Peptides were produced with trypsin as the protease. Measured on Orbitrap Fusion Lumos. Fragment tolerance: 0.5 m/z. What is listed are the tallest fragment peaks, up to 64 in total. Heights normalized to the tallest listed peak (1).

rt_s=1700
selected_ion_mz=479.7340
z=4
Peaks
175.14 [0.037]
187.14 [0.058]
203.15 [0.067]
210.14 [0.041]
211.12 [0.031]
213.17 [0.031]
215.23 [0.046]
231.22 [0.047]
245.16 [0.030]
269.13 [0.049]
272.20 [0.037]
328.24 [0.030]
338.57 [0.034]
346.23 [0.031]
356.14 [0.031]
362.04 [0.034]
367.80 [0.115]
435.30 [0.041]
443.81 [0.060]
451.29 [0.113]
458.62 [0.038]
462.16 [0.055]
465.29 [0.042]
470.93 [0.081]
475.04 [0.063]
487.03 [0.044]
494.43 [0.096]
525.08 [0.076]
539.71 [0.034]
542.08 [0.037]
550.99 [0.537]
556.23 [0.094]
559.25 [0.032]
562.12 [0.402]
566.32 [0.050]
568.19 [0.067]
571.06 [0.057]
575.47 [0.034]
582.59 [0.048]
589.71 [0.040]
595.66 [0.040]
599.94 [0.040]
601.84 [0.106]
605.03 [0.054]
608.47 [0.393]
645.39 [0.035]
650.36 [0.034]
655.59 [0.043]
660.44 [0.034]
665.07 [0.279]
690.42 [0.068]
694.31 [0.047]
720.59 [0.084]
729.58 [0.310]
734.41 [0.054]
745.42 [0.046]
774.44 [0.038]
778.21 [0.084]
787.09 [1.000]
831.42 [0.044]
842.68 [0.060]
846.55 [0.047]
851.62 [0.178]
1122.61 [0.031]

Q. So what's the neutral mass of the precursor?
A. First m/z − 1.00728, then × 4: 1914.907 Da.

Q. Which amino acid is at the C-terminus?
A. R = arginine.

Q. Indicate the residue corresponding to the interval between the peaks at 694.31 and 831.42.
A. Peak-to-peak difference 137.11; matches histidine (H), residue mass 137.06.

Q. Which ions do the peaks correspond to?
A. 175.14 y1 | 187.14 a2 | 215.23 b2 | 367.80 y8^3 | 451.29 y3 | 465.29 b8^2 | 494.43 y7^2 | 550.99 y8^2 | 562.12 y13-H2O^3 | 566.32 y4 | 601.84 y14^3 | 608.47 y9^2 | 665.07 y10^2 | 694.31 y5 | 720.59 y11-H2O^2 | 729.58 y11^2 | 778.21 y12-H2O^2 or y12-NH3^2 | 787.09 y12^2 | 831.42 y6 | 851.62 y13^2

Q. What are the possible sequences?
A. LTEDELDIRHQDFER (near certain)

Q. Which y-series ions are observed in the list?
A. y1, y3, y4, y5, y6, y7, y8, y9, y10, y11, y12, y13 and y14.

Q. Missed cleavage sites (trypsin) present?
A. n = 1; after R9.

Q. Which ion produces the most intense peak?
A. Identity of m/z 787.09: y12^2 - the last 12 residues (DELDIRHQDFER), charge 2+.

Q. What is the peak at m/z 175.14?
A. m/z: 175.14 | Ion: y1 | Description: the last residue (R), charge 1+